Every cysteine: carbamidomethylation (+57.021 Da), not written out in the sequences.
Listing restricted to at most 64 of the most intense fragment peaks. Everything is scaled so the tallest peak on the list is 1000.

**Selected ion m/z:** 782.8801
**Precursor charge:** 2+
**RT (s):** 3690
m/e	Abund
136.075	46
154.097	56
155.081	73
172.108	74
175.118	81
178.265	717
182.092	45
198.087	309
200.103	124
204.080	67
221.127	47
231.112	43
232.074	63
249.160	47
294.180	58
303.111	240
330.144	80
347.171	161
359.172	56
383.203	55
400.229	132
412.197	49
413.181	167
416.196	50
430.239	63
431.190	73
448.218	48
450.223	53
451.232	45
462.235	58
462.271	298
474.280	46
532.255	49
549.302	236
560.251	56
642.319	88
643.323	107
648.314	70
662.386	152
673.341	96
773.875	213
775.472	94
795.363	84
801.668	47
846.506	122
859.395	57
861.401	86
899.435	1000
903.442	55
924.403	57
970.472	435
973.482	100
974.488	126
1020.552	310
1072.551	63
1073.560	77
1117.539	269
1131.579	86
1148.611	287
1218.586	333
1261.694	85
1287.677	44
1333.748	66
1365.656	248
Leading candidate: QAFTFAPESWPQR
Confidence in the match: confident
Molecular formula: C73H101N19O20 | Calculated monoisotopic mass: 1563.7470 Da | Intensity explained: 42% | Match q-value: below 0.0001 | From protein: Reticulon (RTN3, A0A2I3LIZ9) | Protein positions: 774-786 | Neutral mass: 1563.746 Da
Identified fragments:
  172.108 a2
  175.118 y1
  182.092 b2-H2O
  200.103 b2
  330.144 b3-NH3
  347.171 b3
  383.203 y3-NH3
  400.229 y3
  412.197 internal-WPQ
  431.190 b4-NH3
  448.218 b4
  450.223 y7++
  648.314 b6-H2O
  673.341 y5
  773.875 precursor-H2O++
  899.435 y7
  970.472 y8
  1117.539 y9
  1218.586 y10
  1365.656 y11

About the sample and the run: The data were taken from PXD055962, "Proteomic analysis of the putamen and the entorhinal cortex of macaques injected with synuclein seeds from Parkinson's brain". The sample: organism: Papio (baboon). The peptides come from proteins digested with trypsin. Fragmentation was carried out by HCD, with Orbitrap Fusion Lumos as the instrument.